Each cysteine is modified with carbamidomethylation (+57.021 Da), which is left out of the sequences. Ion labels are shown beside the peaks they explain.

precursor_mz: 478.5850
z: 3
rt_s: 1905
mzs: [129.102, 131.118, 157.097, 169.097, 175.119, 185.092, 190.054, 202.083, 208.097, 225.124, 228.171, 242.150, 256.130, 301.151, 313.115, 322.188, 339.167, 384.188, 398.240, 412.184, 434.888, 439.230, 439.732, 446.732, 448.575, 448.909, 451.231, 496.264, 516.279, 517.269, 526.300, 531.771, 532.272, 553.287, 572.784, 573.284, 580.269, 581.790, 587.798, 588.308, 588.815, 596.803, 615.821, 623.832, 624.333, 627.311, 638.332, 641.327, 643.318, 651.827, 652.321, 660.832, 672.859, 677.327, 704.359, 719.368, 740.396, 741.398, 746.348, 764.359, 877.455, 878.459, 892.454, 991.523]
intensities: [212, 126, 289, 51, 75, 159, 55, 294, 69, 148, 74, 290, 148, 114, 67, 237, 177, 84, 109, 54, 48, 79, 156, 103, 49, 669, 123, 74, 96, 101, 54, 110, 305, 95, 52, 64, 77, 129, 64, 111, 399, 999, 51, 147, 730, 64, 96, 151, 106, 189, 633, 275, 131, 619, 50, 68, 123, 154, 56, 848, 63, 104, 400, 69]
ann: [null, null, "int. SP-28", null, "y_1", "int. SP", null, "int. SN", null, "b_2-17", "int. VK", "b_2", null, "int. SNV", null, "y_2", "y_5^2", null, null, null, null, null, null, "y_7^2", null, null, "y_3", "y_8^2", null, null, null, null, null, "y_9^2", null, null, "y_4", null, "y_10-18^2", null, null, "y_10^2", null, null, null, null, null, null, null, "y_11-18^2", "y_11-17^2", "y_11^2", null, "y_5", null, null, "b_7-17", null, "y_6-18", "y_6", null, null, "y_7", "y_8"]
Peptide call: LQSNVKSPEEFR
Confidence: 99%
Modified residues: none | Elemental formula: C62H100N18O21 | Monoisotopic mass: 1432.7310 Da | Bond coverage: 11 of 11 | Taxon: Dehalococcoides mccartyi | Stretches of unproven order: none

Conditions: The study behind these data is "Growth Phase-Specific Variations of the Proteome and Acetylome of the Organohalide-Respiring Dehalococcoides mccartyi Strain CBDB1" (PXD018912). This one is from Dehalococcoides mccartyi CBDB1. Experimental condition: strain: CBDB1; material: cells; medium: carbonate-buffered synthetic medium with acetate, hydrogen and 1,2,3-trichlorobenzene. The peptides result from digestion with trypsin.